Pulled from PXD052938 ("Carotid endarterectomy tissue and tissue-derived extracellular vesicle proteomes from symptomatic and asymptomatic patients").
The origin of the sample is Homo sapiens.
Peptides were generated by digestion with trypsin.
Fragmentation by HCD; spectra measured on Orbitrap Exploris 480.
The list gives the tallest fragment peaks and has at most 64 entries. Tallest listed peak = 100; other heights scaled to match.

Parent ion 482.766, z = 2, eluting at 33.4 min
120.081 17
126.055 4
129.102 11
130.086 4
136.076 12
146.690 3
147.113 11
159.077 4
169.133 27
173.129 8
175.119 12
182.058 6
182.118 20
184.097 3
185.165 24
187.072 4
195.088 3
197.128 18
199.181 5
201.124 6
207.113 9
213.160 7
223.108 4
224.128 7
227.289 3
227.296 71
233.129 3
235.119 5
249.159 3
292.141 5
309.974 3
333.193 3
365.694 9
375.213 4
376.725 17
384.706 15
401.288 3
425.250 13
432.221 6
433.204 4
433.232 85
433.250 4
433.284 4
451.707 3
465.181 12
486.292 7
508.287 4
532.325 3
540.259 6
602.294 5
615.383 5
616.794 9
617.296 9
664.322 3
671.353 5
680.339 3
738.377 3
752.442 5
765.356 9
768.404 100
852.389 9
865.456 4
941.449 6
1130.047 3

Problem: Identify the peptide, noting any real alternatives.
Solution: VPPYLGYR
Estimated confidence: 0.99
Could also be: none

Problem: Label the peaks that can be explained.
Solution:
- 175.12: y(1)
- 508.29: y(4)
- 671.35: y(5)
- 768.40: y(6)
- 384.71: y(6)++
- 865.46: y(7)
- 433.23: y(7)++
- 197.13: b(2)
- 169.13: a(2)
- 136.08: immonium Y

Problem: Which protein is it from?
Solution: Frizzled-7 (FZD7, O75084), residues 216 to 223.

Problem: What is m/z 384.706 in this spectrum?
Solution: Ion y(6)++ is the peak at m/z 384.706: the last 6 residues (PYLGYR), charge 2+.

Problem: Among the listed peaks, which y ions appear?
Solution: y1, y4, y5, y6 and y7.

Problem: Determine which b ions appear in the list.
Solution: b2.